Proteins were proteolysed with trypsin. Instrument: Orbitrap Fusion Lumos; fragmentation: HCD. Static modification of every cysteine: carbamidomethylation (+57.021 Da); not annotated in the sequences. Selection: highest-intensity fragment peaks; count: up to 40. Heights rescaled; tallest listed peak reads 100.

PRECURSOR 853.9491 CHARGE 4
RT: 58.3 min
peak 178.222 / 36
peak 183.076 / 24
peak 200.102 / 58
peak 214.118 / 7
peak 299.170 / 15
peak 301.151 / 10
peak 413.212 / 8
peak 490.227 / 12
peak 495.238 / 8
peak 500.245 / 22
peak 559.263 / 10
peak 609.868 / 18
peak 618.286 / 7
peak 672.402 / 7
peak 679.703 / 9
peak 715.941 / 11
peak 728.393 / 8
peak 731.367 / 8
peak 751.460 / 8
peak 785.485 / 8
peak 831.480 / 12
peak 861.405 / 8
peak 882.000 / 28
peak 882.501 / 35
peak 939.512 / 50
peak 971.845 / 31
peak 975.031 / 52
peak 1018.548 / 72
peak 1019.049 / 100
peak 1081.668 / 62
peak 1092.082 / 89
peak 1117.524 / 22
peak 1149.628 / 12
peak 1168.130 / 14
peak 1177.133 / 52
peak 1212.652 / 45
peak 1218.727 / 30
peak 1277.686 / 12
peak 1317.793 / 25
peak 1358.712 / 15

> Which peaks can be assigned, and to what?
672.402 -> y6; 785.485 -> y7 +L; 1081.668 -> y10 +PAK; 1218.727 -> y11 +H; 609.868 -> y11(2+); 1317.793 -> y12 +V; 715.941 -> y13(2+) +I; 751.460 -> y14(2+) +A; 831.480 -> y15(2+) +C; 882.000 -> y16(2+) +T; 939.512 -> y17(2+) +D; 975.031 -> y18(2+) +A; 1018.548 -> y19(2+) +S; 1092.082 -> y20(2+) +F; 728.393 -> y20(3+); 1177.133 -> y22(2+) +GL; 1212.652 -> y23(2+) +A; 971.845 -> y27(3+); 200.102 -> b2 +AQ; 299.170 -> b3 +V; 413.212 -> b4 +N; 500.245 -> b5 +S; 861.405 -> b8 +PTY; 1117.524 -> b11 +QAG; 1168.130 -> y22-H2O(2+); 183.076 -> b2-NH3; 214.118 -> internal VN; 301.151 -> internal VNS; 490.227 -> internal PTYQ; 618.286 -> internal PTYQAG; 882.501 -> y16(2+) isotope; 1019.049 -> y19(2+) isotope

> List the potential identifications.
AQVNSPTYQAGLFSADTCAIVHPAKLALELAR
ID confidence: almost certain, 99%
Close rivals: -

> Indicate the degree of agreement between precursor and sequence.
The computed m/z is 853.9475; the error is therefore +1.9 ppm.

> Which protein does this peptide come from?
FAD dependent oxidoreductase (MSMEI_3576, I7GBV1), residues 182 to 213 (shared; other genes: 1).